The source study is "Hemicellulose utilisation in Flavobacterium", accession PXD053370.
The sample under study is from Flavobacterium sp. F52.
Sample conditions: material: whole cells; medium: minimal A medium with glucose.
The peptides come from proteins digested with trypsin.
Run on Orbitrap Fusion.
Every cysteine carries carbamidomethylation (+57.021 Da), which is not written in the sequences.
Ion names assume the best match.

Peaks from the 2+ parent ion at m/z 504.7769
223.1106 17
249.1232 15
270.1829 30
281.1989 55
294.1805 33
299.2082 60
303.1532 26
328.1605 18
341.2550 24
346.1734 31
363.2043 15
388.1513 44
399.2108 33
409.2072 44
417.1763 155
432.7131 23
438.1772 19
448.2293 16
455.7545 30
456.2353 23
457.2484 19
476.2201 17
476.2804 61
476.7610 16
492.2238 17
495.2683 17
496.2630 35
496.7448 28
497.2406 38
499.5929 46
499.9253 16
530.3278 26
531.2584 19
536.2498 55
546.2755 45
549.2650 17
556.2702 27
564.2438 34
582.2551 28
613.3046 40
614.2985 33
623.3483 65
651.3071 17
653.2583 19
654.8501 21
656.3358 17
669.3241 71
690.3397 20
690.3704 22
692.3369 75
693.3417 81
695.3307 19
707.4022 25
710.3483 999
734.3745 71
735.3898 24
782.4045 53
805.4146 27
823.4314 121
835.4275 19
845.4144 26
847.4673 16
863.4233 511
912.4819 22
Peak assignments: {"y2": 294.1805, "y3": 409.2072, "y4": 556.2702, "y5": 613.3046, "y6": 710.3483, "y7": 823.4314, "b3": 299.2082, "y6-H2O": 692.3369, "y7-H2O": 805.4146, "b3-H2O": 281.1989, "b8-NH3": 845.4144, "precursor-NH3++": 496.2630, "int. PGFD": 417.1763, "int. PGFDF": 564.2438}
Call: GKIPGFDFK
Probability: 0.99
Alternative assignments: none
Modified residues: none
Elemental formula: C49H73N11O12
Mass error: -4.7 ppm
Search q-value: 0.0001
Neutral mass: 1007.539 Da